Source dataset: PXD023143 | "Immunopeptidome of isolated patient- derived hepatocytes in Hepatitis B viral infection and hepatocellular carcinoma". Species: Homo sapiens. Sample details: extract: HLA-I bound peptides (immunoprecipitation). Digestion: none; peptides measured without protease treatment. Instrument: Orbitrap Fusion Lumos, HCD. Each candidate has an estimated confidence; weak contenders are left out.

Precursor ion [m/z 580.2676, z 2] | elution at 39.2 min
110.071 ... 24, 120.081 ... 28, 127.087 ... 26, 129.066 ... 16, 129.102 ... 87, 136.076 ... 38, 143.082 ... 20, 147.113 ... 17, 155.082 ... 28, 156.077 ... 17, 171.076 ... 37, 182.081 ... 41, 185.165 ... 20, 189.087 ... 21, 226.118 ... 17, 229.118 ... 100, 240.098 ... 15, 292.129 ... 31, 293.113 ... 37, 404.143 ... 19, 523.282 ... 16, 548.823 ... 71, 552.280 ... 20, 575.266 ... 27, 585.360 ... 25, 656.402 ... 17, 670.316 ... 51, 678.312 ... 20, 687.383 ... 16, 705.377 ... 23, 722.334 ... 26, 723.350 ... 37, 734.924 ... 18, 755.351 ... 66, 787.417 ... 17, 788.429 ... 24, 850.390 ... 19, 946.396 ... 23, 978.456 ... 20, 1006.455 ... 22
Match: STKEEFQQY [99%]
Calculated monoisotopic mass: 1158.5193 Da; Precursor mass error: +1.1 ppm; Intensity explained: 27%; Backbone bonds with an ion: 5 of 8; Source protein: Quinone oxidoreductase (CRYZ, Q08257); Stretches of unproven order: S1-T2, K3-E5
Annotation:
* 182.081 = y1
* 136.076 = immonium Y
* 293.113 = y2-NH3
* 171.076 = b2-H2O
* 292.129 = y2-H2O
* 120.081 = immonium F
* 575.266 = b5
* 722.334 = b6
* 189.087 = b2
* 978.456 = b8
* 850.390 = b7